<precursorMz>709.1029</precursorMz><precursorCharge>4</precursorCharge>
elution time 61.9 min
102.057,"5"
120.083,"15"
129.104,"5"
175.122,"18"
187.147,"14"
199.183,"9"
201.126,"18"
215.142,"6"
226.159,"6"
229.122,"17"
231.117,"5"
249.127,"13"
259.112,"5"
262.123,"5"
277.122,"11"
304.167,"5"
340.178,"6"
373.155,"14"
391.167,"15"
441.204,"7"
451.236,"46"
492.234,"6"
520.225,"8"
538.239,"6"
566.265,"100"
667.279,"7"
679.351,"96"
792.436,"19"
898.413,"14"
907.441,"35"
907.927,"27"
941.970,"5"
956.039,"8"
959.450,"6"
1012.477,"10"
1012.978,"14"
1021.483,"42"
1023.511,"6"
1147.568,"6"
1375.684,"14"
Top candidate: EFNFEPKPHWDLGTDLDILDFER
Certainty: 0.99
Modified residues: none
Calculated monoisotopic mass: 2832.3395 Da
Explained intensity: 77%
Bonds covered: 10 of 22
Protein's organism: Brochothrix thermosphacta
Neutral mass: 2832.382 Da
Identified fragments:
y1 175.12
y2 304.17
y3 451.24
y4 566.27
y5 679.35
y5^2 340.18
y6 792.44
b2 277.12
b3 391.17
b4 538.24
b5 667.28
b17^2 1021.48
b2-H2O 259.11
b3-H2O 373.16
b4-H2O 520.23
b15-H2O^2 898.41
b17-H2O^2 1012.48
b17-NH3^2 1012.98
a1 102.06
a2 249.13
DL-CO internal 201.13
PK internal 226.16
DL internal 229.12
FN internal 262.12
Imm-F 120.08

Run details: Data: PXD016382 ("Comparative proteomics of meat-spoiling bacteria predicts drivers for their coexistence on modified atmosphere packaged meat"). Recorded for this sample: material: bacterial cells; medium: meat simulation medium; time: exponential growth phase. Digestion: trypsin. These are HCD spectra acquired on Q Exactive HF-X.